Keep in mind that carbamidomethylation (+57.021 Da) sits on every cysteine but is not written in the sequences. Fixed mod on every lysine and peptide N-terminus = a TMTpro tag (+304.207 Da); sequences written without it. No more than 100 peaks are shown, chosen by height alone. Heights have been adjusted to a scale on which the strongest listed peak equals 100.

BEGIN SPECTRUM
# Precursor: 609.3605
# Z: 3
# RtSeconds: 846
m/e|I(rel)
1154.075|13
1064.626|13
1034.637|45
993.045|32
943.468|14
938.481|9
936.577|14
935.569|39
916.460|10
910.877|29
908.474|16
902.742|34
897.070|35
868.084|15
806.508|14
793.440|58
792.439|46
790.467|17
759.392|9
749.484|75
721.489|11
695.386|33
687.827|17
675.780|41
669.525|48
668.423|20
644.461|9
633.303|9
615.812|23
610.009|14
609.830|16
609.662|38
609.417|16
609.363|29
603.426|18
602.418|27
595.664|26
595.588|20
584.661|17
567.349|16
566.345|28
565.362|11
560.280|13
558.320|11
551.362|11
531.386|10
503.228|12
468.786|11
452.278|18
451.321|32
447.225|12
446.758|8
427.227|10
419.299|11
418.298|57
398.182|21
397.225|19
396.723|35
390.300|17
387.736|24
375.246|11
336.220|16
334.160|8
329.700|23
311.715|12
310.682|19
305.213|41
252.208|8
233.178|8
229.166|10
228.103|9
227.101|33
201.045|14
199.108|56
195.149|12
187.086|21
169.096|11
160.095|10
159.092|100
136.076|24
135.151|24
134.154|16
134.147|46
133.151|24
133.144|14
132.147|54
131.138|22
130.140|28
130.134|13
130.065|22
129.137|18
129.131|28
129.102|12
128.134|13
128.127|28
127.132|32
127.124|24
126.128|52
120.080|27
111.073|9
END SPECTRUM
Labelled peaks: 451.32 (y1 +K), 566.35 (y2 +D), 695.39 (y3 +E), 792.44 (y4 +P), 396.72 (y4++), 418.30 (b1 +I), 531.39 (b2 +I), 602.42 (b3 +A), 749.48 (b4 +F), 935.57 (b5 +W), 1034.64 (b6 +V), 390.30 (a1), 721.49 (a4), 609.36 (p+++), 120.08 (Imm-F), 159.09 (Imm-W), 305.21 (cleaved tag), 126.13 (reporter), 127.12 (reporter), 127.13 (reporter), 128.13 (reporter), 128.13 (reporter), 129.13 (reporter), 129.14 (reporter), 130.13 (reporter), 130.14 (reporter), 131.14 (reporter), 132.15 (reporter), 133.14 (reporter), 133.15 (reporter), 134.15 (reporter), 134.15 (reporter), 135.15 (reporter), 160.10 (Imm-W isotope), 397.23 (y4++ isotope), 419.30 (b1 isotope), 567.35 (y2 isotope), 603.43 (b3 isotope), 936.58 (b5 isotope)
Candidate: IIAFWVPEDK
Certainty: confident
Modified residues: only the fixed ones; Formula: C76[13C]14H138N14[15N]4O21; Monoisotopic mass: 1825.0635 Da; Cleavages seen: 9 of 9; Protein match: Eukaryotic translation initiation factor 3 subunit B (EIF3B, P55884); Position in protein: 478-487; Organism: Homo sapiens; Observed mass: 1825.060 Da; Stretches of unproven order: none

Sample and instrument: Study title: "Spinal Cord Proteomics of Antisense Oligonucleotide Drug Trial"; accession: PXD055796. Origin (species): Homo sapiens. Conditions of this sample: run type: fraction series; material: spinal cord tissue; extract: high-pH reversed-phase peptide fraction; fraction: 28. Proteolysis was carried out with trypsin. For these measurements the instrument was Orbitrap Astral and fragmentation was done by HCD.